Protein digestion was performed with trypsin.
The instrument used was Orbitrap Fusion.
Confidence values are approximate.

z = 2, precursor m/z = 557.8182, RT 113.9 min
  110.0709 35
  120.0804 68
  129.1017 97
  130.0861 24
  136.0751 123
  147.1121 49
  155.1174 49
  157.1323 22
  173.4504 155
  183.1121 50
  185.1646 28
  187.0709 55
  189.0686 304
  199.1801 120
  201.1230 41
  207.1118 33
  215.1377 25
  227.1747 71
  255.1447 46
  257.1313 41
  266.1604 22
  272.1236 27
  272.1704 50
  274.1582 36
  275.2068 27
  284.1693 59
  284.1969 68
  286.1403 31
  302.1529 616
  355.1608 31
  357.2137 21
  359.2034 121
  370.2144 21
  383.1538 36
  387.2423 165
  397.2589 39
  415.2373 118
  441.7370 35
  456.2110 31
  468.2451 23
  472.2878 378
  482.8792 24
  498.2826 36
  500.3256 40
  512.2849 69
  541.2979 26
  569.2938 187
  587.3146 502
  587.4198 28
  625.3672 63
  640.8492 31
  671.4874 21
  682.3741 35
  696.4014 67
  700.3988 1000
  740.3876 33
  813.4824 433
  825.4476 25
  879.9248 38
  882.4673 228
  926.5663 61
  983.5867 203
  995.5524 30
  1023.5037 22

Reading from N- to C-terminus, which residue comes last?
That is arginine (R).

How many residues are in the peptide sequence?
The peptide is 10 residues long.

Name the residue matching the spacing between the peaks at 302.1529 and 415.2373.
The interval measures 113.0844 and matches leucine or isoleucine (L/I), residue mass 113.0841.

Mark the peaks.
mz,ion
272.1704,y2 +PR
359.2034,y3 +S
472.2878,y4 +I
587.3146,y5 +D
700.3988,y6 +L
813.4824,y7 +I
926.5663,y8 +L
983.5867,y9 +G
189.0686,b2 +MG
302.1529,b3 +L
415.2373,b4 +I
255.1447,y2-NH3
825.4476,b8-H2O
274.1582,a3
387.2423,a4
183.1121,int. IS-H2O
199.1801,int. LI-CO
201.1230,int. IS
227.1747,int. LI
284.1969,int. GLI

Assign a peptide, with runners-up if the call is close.
* MGLILDISPR	99%